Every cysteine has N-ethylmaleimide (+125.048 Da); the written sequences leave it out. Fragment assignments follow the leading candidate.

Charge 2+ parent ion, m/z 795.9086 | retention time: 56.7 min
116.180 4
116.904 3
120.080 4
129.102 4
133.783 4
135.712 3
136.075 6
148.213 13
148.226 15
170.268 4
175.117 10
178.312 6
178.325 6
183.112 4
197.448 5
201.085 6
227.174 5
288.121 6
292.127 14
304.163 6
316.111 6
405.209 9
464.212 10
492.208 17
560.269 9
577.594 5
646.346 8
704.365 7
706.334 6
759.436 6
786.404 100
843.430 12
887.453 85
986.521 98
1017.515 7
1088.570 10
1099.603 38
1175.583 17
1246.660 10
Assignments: 786.404 -> y7, 986.521 -> y9, 887.453 -> y8, 1099.603 -> y10, 492.208 -> b5, 292.127 -> int SGF, 175.117 -> y1, 464.212 -> a5, 1246.660 -> y11, 405.209 -> int SGFI, 704.365 -> b7, 288.121 -> b3, 201.085 -> b2, 120.080 -> imm F
Rank 1: AQ[Deamidated]SGFIVTPGSEQIR
Reliability: almost certain, 98%
Modified residues: deamidation on Q2
Molecular formula: C69H111N19O24
Mass error: -1.4 ppm
Matched intensity: 71%
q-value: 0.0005
Observed mass: 1589.803 Da
Residues whose order the peaks leave open: A1-Q2, P9-I14

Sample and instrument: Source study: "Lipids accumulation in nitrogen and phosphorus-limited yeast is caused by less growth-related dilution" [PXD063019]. Organisms in this study: Yarrowia lipolytica and Rhodotorula toruloides. Recorded for this sample: strain: IFO0880; material: cells; method: label-free data-dependent acquisition, Orbitrap Fusion Lumos. The sample was digested using trypsin. Fragmentation mode: HCD.